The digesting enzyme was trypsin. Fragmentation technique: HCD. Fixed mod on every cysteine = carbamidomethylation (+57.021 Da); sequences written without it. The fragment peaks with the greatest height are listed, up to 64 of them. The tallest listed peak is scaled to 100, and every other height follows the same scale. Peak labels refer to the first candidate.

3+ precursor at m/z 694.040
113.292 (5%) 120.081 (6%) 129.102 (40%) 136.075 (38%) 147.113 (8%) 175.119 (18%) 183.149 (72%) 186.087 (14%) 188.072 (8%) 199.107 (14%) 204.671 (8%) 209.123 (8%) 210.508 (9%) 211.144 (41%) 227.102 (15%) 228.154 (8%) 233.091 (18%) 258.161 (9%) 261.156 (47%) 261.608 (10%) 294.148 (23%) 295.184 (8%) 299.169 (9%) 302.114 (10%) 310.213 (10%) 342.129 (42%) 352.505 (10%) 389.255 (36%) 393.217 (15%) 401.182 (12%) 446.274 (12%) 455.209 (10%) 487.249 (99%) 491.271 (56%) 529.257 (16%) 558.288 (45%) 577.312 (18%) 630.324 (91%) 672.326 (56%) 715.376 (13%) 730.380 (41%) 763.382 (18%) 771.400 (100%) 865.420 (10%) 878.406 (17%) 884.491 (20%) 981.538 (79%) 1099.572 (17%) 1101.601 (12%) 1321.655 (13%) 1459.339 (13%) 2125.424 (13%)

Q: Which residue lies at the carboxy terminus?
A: K = lysine.

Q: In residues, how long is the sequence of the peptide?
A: 20 residues.

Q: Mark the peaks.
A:
y1	147.113
y3	261.156
y5	487.249
y6	558.288
y7	672.326
y8	771.400
y9	884.491
y10	981.538
y10++	491.271
b3	389.255
b6	730.380
b10	1099.572
y1-H2O	129.102
b2-H2O	258.161
int LP-CO	183.149
int GQ	186.087
int PE-CO	199.107
int LP	211.144
int PE	227.102
int PIV	310.213
int PED	342.129
immonium F	120.081

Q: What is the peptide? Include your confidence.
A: KFLPEDIGQAPIVNAPEGGK
Confidence in the match: high, 99%

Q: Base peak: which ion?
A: The annotation at m/z 771.400 is y8, which stands for the last 8 residues (VNAPEGGK), charge 1+.

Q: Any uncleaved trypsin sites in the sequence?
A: 1, on the C-terminal side of K1.